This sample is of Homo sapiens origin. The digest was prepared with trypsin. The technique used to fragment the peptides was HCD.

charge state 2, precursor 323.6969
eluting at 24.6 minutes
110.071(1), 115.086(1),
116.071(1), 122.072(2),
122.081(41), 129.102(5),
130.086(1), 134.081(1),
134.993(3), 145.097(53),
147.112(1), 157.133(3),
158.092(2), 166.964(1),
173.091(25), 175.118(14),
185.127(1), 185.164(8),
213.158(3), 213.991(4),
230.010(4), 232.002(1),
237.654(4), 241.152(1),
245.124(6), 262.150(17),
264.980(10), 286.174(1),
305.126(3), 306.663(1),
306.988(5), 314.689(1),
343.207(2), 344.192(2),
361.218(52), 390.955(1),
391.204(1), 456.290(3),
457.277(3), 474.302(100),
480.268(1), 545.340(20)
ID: TAIVSR
Probability: 0.50
Alternative assignments: TALVSR [0.50]
These differ only by I and L, which have the same mass.
Measured neutral mass: 645.379 Da
Ion assignments, taking the likeliest candidate: 474.302: y4, 145.097: a2, 361.218: y3, 173.091: b2, 545.340: y5, 262.150: y2, 175.118: y1, 185.164: internal-IV-28, 245.124: y2-17, 237.654: y4^2, 457.277: y4-17, 157.133: internal-AI-28, 213.158: internal-IV, 456.290: y4-18, 158.092: y1-17, 343.207: y3-18, 344.192: y3-17, 286.174: b3, 185.127: internal-AI, 314.689: p-18^2